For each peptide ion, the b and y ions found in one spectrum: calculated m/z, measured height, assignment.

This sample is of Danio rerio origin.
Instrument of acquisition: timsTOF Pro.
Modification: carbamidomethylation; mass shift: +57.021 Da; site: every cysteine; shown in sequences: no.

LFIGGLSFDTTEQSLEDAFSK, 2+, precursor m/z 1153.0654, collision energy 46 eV
381.213;999 <y3+>,
835.471;657 <b8+>,
261.160;643 <b2+>,
374.244;643 <b3+>,
488.287;616 <b5+>,
896.436;547 <y8+>,
601.371;534 <b6+>,
431.265;493 <b4+>,
809.404;493 <y7+>,
696.320;479 <y6+>,
950.498;479 <b9+>,
567.277;397 <y5+>,
1153.537;329 <y10+>,
688.403;164 <b7+>,
452.250;150 <y4+>

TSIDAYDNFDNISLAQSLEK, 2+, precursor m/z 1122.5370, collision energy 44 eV
302.171;999 <b3+>,
788.451;999 <y7+>,
1027.437;770 <b9+>,
1369.591;749 <b12+>,
766.325;687 <b7+>,
875.483;624 <y8+>,
1217.637;520 <y11+>,
1256.507;395 <b11+>,
604.330;208 <y5+>,
675.367;208 <y6+>,
988.567;208 <y9+>,
476.271;187 <y4+>,
880.368;187 <b8+>

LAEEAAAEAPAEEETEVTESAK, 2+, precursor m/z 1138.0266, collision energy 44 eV
656.325;999 <b7+>,
785.368;967 <b8+>,
514.251;913 <b5+>,
305.182;892 <y3+>,
856.405;741 <b9+>,
864.431;634 <y8+>,
763.383;526 <y7+>,
634.341;462 <y6+>,
535.272;451 <y5+>,
993.474;311 <y9+>,
585.288;301 <b6+>,
314.171;247 <b3+>,
434.225;236 <y4+>,
1419.649;236 <y13+>,
443.214;140 <b4+>,
1122.516;129 <y10+>,
1024.495;118 <b11+>,
1153.537;107 <b12+>,
1490.686;107 <y14+>

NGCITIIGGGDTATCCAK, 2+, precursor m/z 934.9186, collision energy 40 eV
332.102;999 <b3+>,
1210.519;562 <y12+>,
1097.435;539 <y11+>,
445.186;449 <b4+>,
546.234;443 <b5+>,
772.402;341 <b7+>,
378.181;335 <y3+>,
926.371;329 <y8+>,
1040.414;329 <y10+>,
639.259;311 <y5+>,
1537.735;185 <y15+>,
659.318;168 <b6+>,
829.424;150 <b8+>,
811.344;138 <y7+>,
886.445;138 <b9+>,
983.392;60 <y9+>,
538.211;54 <y4+>,
710.296;54 <y6+>

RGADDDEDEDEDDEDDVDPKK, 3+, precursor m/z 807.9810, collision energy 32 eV
372.261;999 <y3+>,
896.848;952 <y15++>,
759.290;835 <b7+>,
681.732;717 <b12++>,
816.410;694 <y7+>,
437.662;670 <b8++>,
861.280;670 <b15++>,
586.356;646 <y5+>,
874.317;646 <b8+>,
559.697;588 <b10++>,
502.184;540 <b9++>,
630.248;540 <b6+>,
918.794;529 <b16++>,
588.257;517 <y10++>,
487.287;505 <y4+>,
624.218;482 <b11++>,
400.194;470 <b4+>,
739.245;447 <b13++>,
945.452;447 <y8+>,
954.361;447 <y16++>,
774.813;435 <y13++>,
515.221;423 <b5+>,
473.230;411 <y8++>,
1175.506;376 <y10+>,
1025.841;364 <b18++>,
803.767;353 <b14++>,
1304.549;317 <y11+>,
652.778;306 <y11++>,
701.383;270 <y6+>,
710.292;270 <y12++>,
380.149;259 <b7++>,
530.743;259 <y9++>,
1060.479;259 <y9+>,
1362.456;153 <b12+>,
1003.360;118 <b9+>,
1118.387;106 <b10+>

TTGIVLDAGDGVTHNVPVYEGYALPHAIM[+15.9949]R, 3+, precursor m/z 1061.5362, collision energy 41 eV
775.894;999 <b16++>,
370.697;907 <y6++>,
1299.624;700 <y24++>,
1020.008;689 <b20++>,
1200.611;678 <b13+>,
260.124;666 <b3+>,
322.154;666 <y2+>,
472.277;666 <b5+>,
816.914;666 <y14++>,
1130.050;632 <b22++>,
1222.111;586 <b24++>,
572.800;574 <y10++>,
700.388;574 <b7+>,
1451.713;539 <b15+>,
923.469;505 <y16++>,
1042.523;494 <y18++>,
1431.227;482 <b28++>,
373.208;436 <b4+>,
1178.081;436 <y21++>,
771.425;402 <b8+>,
991.999;402 <y17++>,
1356.166;390 <y25++>,
427.239;379 <y7++>,
1339.167;368 <b26++>,
643.334;344 <y5+>,
924.508;333 <y8+>,
1087.572;241 <y9+>,
1165.569;241 <b23++>,
1337.670;241 <b14+>,
1242.110;230 <y23++>,
1099.563;218 <b12+>,
1206.592;218 <y22++>,
718.853;138 <y12++>,
955.486;138 <b19++>,
1048.518;126 <b21++>,
740.387;115 <y6+>,
828.446;115 <b9+>,
873.955;115 <b18++>,
1144.593;115 <y10+>,
435.238;103 <y3+>,
506.276;103 <y4+>,
585.361;103 <b6+>,
853.471;103 <y7+>,
1405.700;103 <y26++>

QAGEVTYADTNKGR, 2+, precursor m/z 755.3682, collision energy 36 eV
386.167;999 <b4+>,
761.390;655 <y7+>,
474.278;622 <y4+>,
924.453;540 <y8+>,
1124.569;491 <y10+>,
575.326;328 <y5+>,
485.235;147 <b5+>,
586.283;147 <b6+>,
690.353;147 <y6+>

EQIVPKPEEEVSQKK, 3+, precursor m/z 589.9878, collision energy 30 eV
649.851;999 <y11++>,
537.277;362 <y9++>,
601.325;282 <y10++>,
590.298;245 <b10++>,
699.385;212 <y12++>,
755.927;191 <y13++>,
1073.547;184 <y9+>,
371.193;138 <b3+>,
589.367;124 <y5+>,
470.261;110 <b4+>,
258.108;93 <b2+>,
847.452;89 <y7+>,
567.314;82 <b5+>,
348.208;79 <b6++>,
695.409;79 <b6+>,
1298.695;79 <y11+>,
683.348;75 <b12++>,
488.751;72 <y8++>,
490.298;70 <y4+>,
718.409;68 <y6+>,
403.266;65 <y3+>,
275.208;54 <y2+>,
1201.642;47 <y10+>,
976.495;35 <y8+>,
424.230;23 <y7++>,
811.425;21 <b14++>

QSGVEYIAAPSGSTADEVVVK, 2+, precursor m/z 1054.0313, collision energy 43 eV
919.452;999 <b9+>,
444.318;523 <y4+>,
501.230;500 <b5+>,
848.415;445 <b8+>,
1160.558;421 <b12+>,
947.504;414 <y9+>,
246.181;406 <y2+>,
777.378;351 <b7+>,
573.361;320 <y5+>,
1330.685;320 <y14+>,
1188.611;297 <y12+>,
664.294;219 <b6+>,
273.119;211 <b3+>,
860.472;211 <y8+>,
372.188;187 <b4+>,
688.388;187 <y6+>,
1004.526;156 <y10+>,
1091.558;140 <y11+>,
345.250;78 <y3+>,
1259.648;70 <y13+>